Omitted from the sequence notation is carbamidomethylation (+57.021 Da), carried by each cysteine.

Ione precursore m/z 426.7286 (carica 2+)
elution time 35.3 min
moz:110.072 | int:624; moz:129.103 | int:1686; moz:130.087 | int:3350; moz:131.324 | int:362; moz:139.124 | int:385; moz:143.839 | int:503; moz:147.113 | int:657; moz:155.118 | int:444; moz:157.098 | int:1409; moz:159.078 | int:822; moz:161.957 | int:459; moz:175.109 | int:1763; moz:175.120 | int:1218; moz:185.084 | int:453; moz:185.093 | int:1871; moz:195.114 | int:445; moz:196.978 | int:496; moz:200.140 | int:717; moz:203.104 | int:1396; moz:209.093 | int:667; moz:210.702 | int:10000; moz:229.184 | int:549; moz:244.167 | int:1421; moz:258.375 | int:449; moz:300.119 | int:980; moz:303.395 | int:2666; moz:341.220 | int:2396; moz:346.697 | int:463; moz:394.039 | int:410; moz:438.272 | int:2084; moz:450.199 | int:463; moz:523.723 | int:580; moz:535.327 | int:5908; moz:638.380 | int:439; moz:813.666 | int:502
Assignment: TTDPPPPK
ID confidence: firm
Molecular formula: C38H61N9O13
Calculated mass: 851.4389 Da
Mass error: +4.4 ppm
Cleavages seen: 6 of 7
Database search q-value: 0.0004
Residues the ladder does not order: none
Peaks accounted for: y1 = 147.113; y2 = 244.167; y3 = 341.220; y4 = 438.272; y5 = 535.327; b2 = 203.104; y1-H2O = 129.103; y1-NH3 = 130.087; b2-H2O = 185.093; b3-H2O = 300.119; a2 = 175.109; PP internal = 195.114

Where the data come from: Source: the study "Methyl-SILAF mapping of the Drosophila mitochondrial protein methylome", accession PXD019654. The specimen is from Drosophila melanogaster. Proteins were cut into peptides with trypsin. The data were collected using HCD fragmentation.